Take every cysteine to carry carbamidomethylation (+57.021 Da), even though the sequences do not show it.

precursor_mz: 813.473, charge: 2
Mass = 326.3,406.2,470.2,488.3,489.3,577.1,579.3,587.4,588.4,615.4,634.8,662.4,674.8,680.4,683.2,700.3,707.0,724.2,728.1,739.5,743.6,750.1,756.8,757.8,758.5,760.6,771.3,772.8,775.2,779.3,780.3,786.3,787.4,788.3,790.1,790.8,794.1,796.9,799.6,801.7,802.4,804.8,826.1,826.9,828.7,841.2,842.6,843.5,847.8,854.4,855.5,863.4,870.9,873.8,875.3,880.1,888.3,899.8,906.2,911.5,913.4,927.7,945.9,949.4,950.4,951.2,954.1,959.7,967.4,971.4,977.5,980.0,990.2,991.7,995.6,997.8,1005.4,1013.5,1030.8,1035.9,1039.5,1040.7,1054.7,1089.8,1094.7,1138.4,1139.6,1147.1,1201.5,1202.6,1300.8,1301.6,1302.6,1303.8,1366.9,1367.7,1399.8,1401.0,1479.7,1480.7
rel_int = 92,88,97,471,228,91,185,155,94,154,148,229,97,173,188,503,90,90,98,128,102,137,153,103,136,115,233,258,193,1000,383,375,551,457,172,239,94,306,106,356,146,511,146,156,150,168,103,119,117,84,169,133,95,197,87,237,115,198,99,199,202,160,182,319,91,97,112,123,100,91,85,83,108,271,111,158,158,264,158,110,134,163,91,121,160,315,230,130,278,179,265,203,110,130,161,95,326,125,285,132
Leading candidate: ILVVDDEAAIVDLIK, very high, 99%
Chemical formula: C74H128N16O24
Calculated mass: 1624.9287 Da
Cleavages seen: 10 of 14
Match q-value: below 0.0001
Species: Eubacterium limosum
Precursor neutral mass: 1624.931 Da
Residues the ladder does not order: D12-I14
Matched peaks:
ion	m/z
b(3)	326.3
y(4)-H2O	470.2
y(4)	488.3
y(5)	587.4
y(6)	700.3
y(7)	771.3
precursor-H2O++	804.8
y(8)	842.6
b(8)	855.5
y(9)	971.4
b(10)	1039.5
b(11)	1138.4
b(11) isotope	1139.6
y(11)	1201.5
y(11) isotope	1202.6
y(12)	1300.8
y(12) isotope	1301.6
y(13)	1399.8
b(14)	1479.7
b(14) isotope	1480.7

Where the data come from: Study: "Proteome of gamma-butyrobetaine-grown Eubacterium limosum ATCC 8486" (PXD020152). The sample originates from Eubacterium limosum. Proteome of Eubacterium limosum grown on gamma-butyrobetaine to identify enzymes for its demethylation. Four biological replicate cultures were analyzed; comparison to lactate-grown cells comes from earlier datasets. Experimental condition: strain: ATCC 8486; genome: CP019962.1; material: cells; treatment: gamma-butyrobetaine as growth substrate; dose: 50 mM; medium: defined anaerobic low salt medium. Protein digestion was performed with trypsin. Source instrument: Orbitrap Fusion. MS2 resolution: low (0.5 m/z tolerance).